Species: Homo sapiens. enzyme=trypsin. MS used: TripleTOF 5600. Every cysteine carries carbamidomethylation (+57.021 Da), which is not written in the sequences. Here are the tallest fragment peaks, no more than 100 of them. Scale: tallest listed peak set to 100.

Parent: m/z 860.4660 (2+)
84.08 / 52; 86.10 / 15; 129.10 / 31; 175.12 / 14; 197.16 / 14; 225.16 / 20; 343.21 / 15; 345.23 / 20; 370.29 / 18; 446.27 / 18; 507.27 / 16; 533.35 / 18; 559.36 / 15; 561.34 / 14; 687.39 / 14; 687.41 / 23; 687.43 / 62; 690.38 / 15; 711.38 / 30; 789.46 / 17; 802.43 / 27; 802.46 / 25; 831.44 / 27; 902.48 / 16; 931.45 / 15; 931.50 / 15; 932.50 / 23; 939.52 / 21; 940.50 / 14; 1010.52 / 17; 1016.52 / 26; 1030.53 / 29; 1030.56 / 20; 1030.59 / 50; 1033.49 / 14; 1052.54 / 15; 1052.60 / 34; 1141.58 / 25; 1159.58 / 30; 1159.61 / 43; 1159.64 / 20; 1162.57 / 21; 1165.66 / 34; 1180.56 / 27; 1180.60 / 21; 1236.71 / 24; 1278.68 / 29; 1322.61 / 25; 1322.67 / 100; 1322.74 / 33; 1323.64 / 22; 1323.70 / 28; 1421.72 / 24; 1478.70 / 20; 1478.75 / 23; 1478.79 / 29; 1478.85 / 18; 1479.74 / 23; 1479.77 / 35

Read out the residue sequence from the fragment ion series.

The precursor is at m/z 860.4660, its charge is 2+, and its neutral mass is 1718.917 Da.

y ladder from the C-terminus, baseline water + proton = 19.018:
y1 175.12: +156.10 = R
y3 345.23: +170.11 = perhaps A + V, or G + L/I (order unknown)
y4 446.27: +101.04 = T
y5 559.36: +113.09 = L/I
y6 687.41: +128.05 = Q
y7 802.43: +115.02 = D
y9 1030.56: +228.13 = perhaps D + L/I, or E + V (order unknown)
y11 1322.67: +292.11 = perhaps E + Y (order unknown)
y13 1478.75: +156.08 = perhaps G + V (order unknown)
Mass difference, last y ion to MH+: 241.17 = perhaps K + L/I (order unknown)

The b ions, taken from the N-terminus, build up from a proton (1.007):
b(n) 561.34: +560.33 = an unread stretch
b(n) 690.38: +129.04 = E
b(n) 789.46: +99.08 = V

b 561.34 plus y 1322.67 differs from the neutral mass plus two protons by 163.08 = Y
b 789.46 plus y 802.43 differs from the neutral mass plus two protons by 129.04 = E

Together the steps give <gap 241.17><gap 156.08>YEVEDQLT<gap 170.11>R, with each open stretch written as its mass. Read L as L or I.

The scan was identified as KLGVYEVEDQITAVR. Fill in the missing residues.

- KL: calculated 241.179, observed 241.17
- GV: calculated 156.090, observed 156.08
- AV: calculated 170.106, observed 170.11
The peptide's calculated mass is 1718.920 Da.

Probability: 99%
Labelled peaks: y1 175.12, y3 345.23, y4 446.27, y5 559.36, y6 687.41, y7 802.43, y8 931.50, y9 1030.56, y10 1159.58, y11 1322.67, y12 1421.72, y13 1478.75, b5 561.34, b6 690.38, b7 789.46, y9-NH3++ 507.27, y10-H2O 1141.58, b2-NH3 225.16, imm L/I 86.10